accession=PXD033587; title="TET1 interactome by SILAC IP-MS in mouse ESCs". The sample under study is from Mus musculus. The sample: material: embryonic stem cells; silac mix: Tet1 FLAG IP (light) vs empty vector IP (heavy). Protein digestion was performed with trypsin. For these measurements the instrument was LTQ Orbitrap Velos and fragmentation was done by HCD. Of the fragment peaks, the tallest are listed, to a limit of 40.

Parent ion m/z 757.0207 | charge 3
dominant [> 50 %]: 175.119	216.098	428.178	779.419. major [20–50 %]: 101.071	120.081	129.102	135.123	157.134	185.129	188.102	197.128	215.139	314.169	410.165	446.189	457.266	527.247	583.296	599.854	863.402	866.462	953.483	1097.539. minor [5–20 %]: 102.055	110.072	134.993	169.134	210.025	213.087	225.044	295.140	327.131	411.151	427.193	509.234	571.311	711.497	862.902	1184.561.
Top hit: NTETVPSQNNSGSSSPVFNFR
Probability: 0.99
Calculated mass: 2268.0407 Da; Mass error: -0.2 ppm; Share of listed intensity explained: 56%; Bond coverage: 9 of 20; Measured neutral mass: 2268.040 Da
Peak identities: y1 (175.119); y4 (583.296); y6 (779.419); y8 (953.483); y10 (1097.539); y11 (1184.561); y16^2 (862.902); b2 (216.098); b4 (446.189); b3-H2O (327.131); b4-H2O (428.178); b5-H2O (527.247); a2 (188.102); internal VP-CO (169.134); internal VP (197.128); internal PSQN (427.193); imm. Q (101.071); imm. E (102.055); imm. F (120.081)